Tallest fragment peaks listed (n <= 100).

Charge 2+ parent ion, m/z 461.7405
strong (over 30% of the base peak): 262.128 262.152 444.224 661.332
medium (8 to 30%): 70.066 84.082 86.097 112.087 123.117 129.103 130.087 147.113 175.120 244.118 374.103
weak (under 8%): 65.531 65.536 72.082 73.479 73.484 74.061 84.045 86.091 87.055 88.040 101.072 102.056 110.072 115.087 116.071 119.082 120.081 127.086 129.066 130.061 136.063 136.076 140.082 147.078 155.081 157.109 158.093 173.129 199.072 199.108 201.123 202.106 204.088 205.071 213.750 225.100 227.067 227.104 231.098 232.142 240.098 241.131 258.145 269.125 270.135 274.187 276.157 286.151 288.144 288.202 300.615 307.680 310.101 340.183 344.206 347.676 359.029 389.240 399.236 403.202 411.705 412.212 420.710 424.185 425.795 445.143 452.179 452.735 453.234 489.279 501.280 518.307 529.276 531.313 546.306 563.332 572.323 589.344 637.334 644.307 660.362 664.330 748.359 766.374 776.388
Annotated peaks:
  84.045 imm E-18
  86.097 imm L/I
  88.040 imm D
  102.056 imm E
  112.087 imm R-17
  120.081 imm F
  157.109 y1-18
  158.093 y1-17
  175.120 y1
  262.152 y2
  269.125 b2-17
  286.151 b2
  399.236 b3
  452.735 parent-18^2
  518.307 a4
  529.276 b4-17
  546.306 b4
  637.334 y5
  644.307 b5-17
  661.332 b5
  748.359 b6
  766.374 y6
Ranked matches:
* REIFDSR (high, 98%)
PTMs: none
Formula: C39H63N13O13
Share of listed intensity explained: 38%
Bonds covered: 6 of 6
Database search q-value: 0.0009
From protein: Alpha-enolase (ENO1, P06733)
Termini: one end was not made by the enzyme

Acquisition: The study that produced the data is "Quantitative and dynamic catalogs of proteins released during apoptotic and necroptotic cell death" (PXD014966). The sample comes from Homo sapiens. The study maps proteins released by human myeloid cells undergoing TNF-induced apoptosis or necroptosis using label-free proteomics in time-course experiments. These runs are total proteomes of cells treated with vehicle, a caspase inhibitor, or TNF plus a SMAC mimetic for 1 to 7 hours. Recorded for this sample: treatment: vehicle (DMSO); time: 7 h; method: label-free. Proteins were digested with trypsin. The spectra were recorded with HCD fragmentation.